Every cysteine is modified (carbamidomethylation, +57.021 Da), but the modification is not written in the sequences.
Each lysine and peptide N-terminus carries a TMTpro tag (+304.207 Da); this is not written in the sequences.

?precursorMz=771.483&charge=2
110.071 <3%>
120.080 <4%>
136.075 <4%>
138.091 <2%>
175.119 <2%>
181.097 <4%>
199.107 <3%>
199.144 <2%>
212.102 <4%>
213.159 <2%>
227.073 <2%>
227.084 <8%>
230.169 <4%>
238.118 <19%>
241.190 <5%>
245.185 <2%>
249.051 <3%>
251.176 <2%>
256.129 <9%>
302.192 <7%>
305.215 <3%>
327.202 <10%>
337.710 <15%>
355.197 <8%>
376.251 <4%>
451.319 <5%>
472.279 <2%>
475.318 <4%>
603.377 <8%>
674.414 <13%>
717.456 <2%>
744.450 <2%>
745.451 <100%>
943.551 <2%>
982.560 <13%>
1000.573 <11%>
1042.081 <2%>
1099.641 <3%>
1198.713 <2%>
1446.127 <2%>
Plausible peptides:
1. AVQAAPTGVVVLL: 99%
Modifications: only the fixed ones
Elemental formula: C65[13C]7H125N15[15N]2O19
Explained intensity: 71%
Termini: one end was not made by the enzyme
Stretches of unproven order: P6-T7
Labelled peaks: {"y2+": 245.185, "b1+": 376.251, "b2+": 475.318, "b3+": 603.377, "b4+": 674.414, "b5+": 745.451, "b7+": 943.551, "b8+": 1000.573, "b9+": 1099.641, "b10+": 1198.713, "b8-H2O+": 982.560, "a5+": 717.456, "internal PT-H2O": 181.097, "internal PT": 199.107, "internal VV": 199.144, "internal VL": 213.159, "internal PTG-H2O": 238.118, "internal PTG": 256.129, "internal PTGV": 355.197, "intact tag": 305.215}

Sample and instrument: Proteolysis was carried out with trypsin. Measured on Orbitrap Exploris 480. Where isotope peaks gave a fragment's charge, it was converted to its singly charged m/z.